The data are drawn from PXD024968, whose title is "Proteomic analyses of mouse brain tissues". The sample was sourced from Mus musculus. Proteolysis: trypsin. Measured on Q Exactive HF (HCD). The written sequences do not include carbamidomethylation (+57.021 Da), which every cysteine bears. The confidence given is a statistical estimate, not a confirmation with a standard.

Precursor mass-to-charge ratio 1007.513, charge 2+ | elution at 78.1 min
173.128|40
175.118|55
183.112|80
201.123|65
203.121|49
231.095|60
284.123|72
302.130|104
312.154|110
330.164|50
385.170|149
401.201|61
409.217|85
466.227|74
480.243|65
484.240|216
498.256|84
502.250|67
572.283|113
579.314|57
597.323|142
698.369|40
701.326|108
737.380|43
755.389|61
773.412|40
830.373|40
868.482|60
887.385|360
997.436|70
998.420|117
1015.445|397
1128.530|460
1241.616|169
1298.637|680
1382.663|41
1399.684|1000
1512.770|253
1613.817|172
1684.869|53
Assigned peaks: y1 175.118; y3 409.217; y4 572.283; y5 701.326; y6 830.373; y7 887.385; y8 1015.445; y9 1128.530; y10 1241.616; y11 1298.637; y12 1399.684; y13 1512.770; y14 1613.817; y15 1684.869; b2 201.123; b3 330.164; b4 401.201; b5 502.250; b8 773.412; y8-H2O 997.436; y8-NH3 998.420; y12-NH3 1382.663; b2-H2O 183.112; b3-H2O 312.154; b5-H2O 484.240; b6-H2O 597.323; b7-H2O 698.369; b8-H2O 755.389; b9-H2O 868.482; a2 173.128
Plausible peptides:
1. VTEATITGLIQGEEYSFR (prob. 99%)
Mods: none | Calculated mass: 2013.0055 Da | Explained intensity: 87% | Bonds covered: 15 of 17 | Protein match: Titin (Ttn, A2ASS6) | Protein positions: 23892-23909